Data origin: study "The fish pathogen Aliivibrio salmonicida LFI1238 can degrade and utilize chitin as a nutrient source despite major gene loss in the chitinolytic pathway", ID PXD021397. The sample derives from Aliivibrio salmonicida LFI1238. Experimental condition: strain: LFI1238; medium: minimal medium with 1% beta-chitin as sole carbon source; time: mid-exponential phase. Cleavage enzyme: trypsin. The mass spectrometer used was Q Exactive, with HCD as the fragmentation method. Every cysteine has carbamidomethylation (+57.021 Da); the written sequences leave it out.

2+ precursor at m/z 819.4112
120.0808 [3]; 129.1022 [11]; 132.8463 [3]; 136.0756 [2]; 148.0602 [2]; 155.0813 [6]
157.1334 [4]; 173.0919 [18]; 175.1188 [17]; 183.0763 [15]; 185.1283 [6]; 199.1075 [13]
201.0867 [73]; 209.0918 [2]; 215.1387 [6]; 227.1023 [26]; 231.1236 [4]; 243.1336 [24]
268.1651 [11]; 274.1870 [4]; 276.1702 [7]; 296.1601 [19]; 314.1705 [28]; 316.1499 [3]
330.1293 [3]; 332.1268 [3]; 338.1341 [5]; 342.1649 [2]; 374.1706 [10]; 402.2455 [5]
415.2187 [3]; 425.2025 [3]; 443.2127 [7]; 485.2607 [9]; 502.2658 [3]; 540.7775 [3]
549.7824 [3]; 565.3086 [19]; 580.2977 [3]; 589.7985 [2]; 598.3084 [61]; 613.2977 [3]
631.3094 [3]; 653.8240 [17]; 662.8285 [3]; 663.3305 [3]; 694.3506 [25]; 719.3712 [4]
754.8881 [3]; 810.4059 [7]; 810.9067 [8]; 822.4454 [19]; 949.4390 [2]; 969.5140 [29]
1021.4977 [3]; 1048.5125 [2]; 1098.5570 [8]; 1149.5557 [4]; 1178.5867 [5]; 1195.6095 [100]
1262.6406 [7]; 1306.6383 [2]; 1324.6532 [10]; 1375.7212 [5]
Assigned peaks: y1 +R 175.1188 | y2 +V 274.1870 | y3 +Q 402.2455 | y4 +Y 565.3086 | y5 +E 694.3506 | y6 +K 822.4454 | y7 +F 969.5140 | y7²⁺ 485.2607 | y8 +E 1098.5570 | y8²⁺ 549.7824 | y9 +P 1195.6095 | y9²⁺ 598.3084 | y10 +E 1324.6532 | y10²⁺ 662.8285 | y11²⁺ +L 719.3712 | y12²⁺ +A 754.8881 | b2 +EA 201.0867 | b3 +L 314.1705 | b4 +E 443.2127 | y8-H2O²⁺ 540.7775 | y9-NH3 1178.5867 | y9-NH3²⁺ 589.7985 | y10-H2O 1306.6383 | y10-H2O²⁺ 653.8240 | b2-H2O 183.0763 | b3-H2O 296.1601 | b4-H2O 425.2025 | a2 173.0919 | a4 415.2187 | precursor-H2O²⁺ 810.4059 | internal AL-CO 157.1334 | internal AL 185.1283 | internal EP-CO 199.1075 | internal EP-H2O 209.0918 | internal LE-CO 215.1387 | internal EP 227.1023 | internal LE 243.1336 | internal FK 276.1702 | internal PEF 374.1706 | internal PEFK 502.2658 | internal PEFKE 631.3094 | F immonium 120.0808 | Y immonium 136.0756 | y10²⁺+i 663.3305 | precursor-H2O²⁺+i 810.9067
Proposed peptides:
1. EALEPEFKEYQVR [confident]
Modified residues: none
Monoisotopic mass: 1636.8097 Da
Matched intensity: 88%
Bonds covered: 12 of 12
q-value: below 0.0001
From protein: Serine hydroxymethyltransferase (glyA, B6EHX0)
Protein's organism: Aliivibrio salmonicida